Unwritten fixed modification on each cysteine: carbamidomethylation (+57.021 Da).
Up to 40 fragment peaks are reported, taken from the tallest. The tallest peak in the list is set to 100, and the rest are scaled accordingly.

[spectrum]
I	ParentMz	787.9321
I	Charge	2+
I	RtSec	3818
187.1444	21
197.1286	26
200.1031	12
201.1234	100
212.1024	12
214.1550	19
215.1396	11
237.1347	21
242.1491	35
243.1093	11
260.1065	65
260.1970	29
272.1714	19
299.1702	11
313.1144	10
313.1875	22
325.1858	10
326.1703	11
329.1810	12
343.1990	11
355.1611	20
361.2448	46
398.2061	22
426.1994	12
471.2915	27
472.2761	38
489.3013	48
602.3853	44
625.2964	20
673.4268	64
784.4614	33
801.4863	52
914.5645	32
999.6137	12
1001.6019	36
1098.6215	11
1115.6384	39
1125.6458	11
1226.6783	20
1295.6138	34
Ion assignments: {"260.1970": "y2 +LK", "361.2448": "y3 +T", "489.3013": "y4 +Q", "602.3853": "y5 +L", "673.4268": "y6 +A", "801.4863": "y7 +Q", "914.5645": "y8 +L", "1001.6019": "y9 +S", "1115.6384": "y10 +N", "201.1234": "b2 +SL", "471.2915": "y4-H2O", "472.2761": "y4-NH3", "784.4614": "y7-NH3", "1098.6215": "y10-NH3", "1226.6783": "y11-NH3", "187.1444": "TL-CO internal", "197.1286": "TL-H2O internal", "200.1031": "QA internal", "214.1550": "LQ-CO internal", "215.1396": "TL internal", "242.1491": "LQ internal", "243.1093": "QN internal", "260.1065": "MQ internal", "313.1875": "LQA internal", "325.1858": "LQT-H2O internal", "329.1810": "SLQ internal", "343.1990": "LQT internal"}
Candidate: SLMQNSLQALQTLK 0.99
Modified residues: none
Elemental formula: C67H119N19O22S
Theoretical neutral mass: 1573.8498 Da
Precursor mass error: -0.1 ppm
Backbone bonds with an ion: 10 of 13
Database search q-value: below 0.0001
From protein: Dynein heavy chain (LMXM_13_1650, E9API9)
Location: 853-866
Species: Leishmania mexicana
Neutral mass: 1573.850 Da
Residues the ladder does not order: S1-L2, M3-Q4, L13-K14

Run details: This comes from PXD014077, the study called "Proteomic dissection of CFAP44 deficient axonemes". Sample source (organism): Leishmania mexicana MHOM/GT/2001/U1103. Conditions of this sample: strain: MHOM/GT/2001/U1103 Cas9 T7; material: flagellar skeletons (axonemes) of promastigotes; genotype: parental (Cas9 T7); extract: detergent- and salt-insoluble flagellar skeleton fraction. The peptides result from digestion with trypsin. Instrument and fragmentation method: Q Exactive, HCD.